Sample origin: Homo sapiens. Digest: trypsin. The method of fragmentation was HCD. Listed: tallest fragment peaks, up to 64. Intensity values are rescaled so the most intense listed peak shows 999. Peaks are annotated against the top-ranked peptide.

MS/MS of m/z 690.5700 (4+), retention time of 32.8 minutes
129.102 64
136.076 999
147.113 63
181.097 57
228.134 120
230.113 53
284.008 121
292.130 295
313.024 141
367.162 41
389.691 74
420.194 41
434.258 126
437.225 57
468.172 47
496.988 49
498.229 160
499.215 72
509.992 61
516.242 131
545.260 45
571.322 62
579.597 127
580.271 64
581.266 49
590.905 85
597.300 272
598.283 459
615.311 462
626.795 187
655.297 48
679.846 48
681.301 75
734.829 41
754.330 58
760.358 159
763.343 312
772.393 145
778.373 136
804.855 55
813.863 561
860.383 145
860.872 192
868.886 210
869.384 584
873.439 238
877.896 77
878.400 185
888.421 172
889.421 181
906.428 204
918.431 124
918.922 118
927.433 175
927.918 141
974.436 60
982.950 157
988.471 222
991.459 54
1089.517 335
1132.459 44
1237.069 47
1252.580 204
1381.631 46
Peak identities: {"147.113": "y1 +K", "434.258": "y4 +SSL", "571.322": "y5 +H", "772.393": "y7 +SN", "873.439": "y8 +T", "437.225": "y8^2", "988.471": "y9 +D", "1089.517": "y10 +T", "545.260": "y10^2", "1252.580": "y11 +Y", "626.795": "y11^2", "1381.631": "y12 +E", "734.829": "y13^2 +S", "763.343": "y14^2 +G", "813.863": "y15^2 +T", "877.896": "y16^2 +Q", "927.433": "y17^2 +V", "991.459": "y18^2 +Q", "516.242": "b5", "615.311": "b6 +V", "778.373": "b7 +Y", "906.428": "b8 +Q", "129.102": "y1-H2O", "754.330": "y14-H2O^2", "804.855": "y15-H2O^2", "868.886": "y16-H2O^2", "869.384": "y16-NH3^2", "918.431": "y17-H2O^2", "918.922": "y17-NH3^2", "982.950": "y18-NH3^2", "498.229": "b5-H2O", "499.215": "b5-NH3", "597.300": "b6-H2O", "598.283": "b6-NH3", "760.358": "b7-H2O", "888.421": "b8-H2O", "228.134": "internal QV", "230.113": "internal QT", "292.130": "internal YQ", "136.076": "immonium Y", "889.421": "b8-H2O 13C"}
Proposed peptide: QATTNVYQVQTGSEYTDTSNHSSLK [very likely]
Mods: none; Chemical formula: C115H179N33O46; Calculated mass: 2758.2682 Da; Mass error: -6.3 ppm; Intensity explained: 81%; Cleavages seen: 17 of 24; Protein: ARF GTPase-activating protein GIT2 (GIT2, Q14161); Position in protein: 478-502; Organism: Homo sapiens; Stretches of unproven order: Q1-N5, S19-N20, S22-L24